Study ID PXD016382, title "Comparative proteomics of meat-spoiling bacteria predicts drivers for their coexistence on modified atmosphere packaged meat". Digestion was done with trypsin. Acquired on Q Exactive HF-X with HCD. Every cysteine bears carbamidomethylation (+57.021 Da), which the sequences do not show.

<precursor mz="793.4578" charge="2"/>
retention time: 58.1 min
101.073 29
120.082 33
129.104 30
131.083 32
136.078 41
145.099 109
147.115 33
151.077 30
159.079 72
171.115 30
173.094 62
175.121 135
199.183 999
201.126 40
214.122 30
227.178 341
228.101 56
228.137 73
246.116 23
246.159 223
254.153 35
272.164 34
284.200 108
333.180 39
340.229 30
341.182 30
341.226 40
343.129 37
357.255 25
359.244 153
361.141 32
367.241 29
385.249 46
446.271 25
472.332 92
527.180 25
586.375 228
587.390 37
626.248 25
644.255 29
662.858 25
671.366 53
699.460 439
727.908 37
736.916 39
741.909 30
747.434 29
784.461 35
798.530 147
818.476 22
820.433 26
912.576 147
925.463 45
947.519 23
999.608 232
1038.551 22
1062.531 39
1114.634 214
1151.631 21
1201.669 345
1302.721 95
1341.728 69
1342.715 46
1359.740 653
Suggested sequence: LIGTSDSNVLNLIAR
Est. probability: 0.99
Lower-ranked matches: none
PTMs: none; Theoretical neutral mass: 1584.8835 Da; Mass error: +11.0 ppm; Intensity explained: 83%; Bond coverage: 14 of 14; Taxon: Carnobacterium maltaromaticum; Neutral mass: 1584.901 Da; Residues the ladder does not order: none
Interpreted peaks: 175.121 y1, 246.159 y2, 359.244 y3, 472.332 y4, 586.375 y5, 699.460 y6, 798.530 y7, 912.576 y8, 999.608 y9, 1114.634 y10, 1201.669 y11, 1302.721 y12, 1359.740 y13, 736.916 y14++, 227.178 b2, 284.200 b3, 385.249 b4, 1341.728 y13-H2O, 1342.715 y13-NH3, 671.366 y13-H2O++, 727.908 y14-H2O++, 367.241 b4-H2O, 199.183 a2, 357.255 a4, 784.461 precursor-H2O++, 131.083 internal-GT-CO, 159.079 internal-GT, 171.115 internal-IG, 214.122 internal-NV, 228.137 internal-LN, 254.153 internal-IGT-H2O, 272.164 internal-IGT, 361.141 internal-GTSD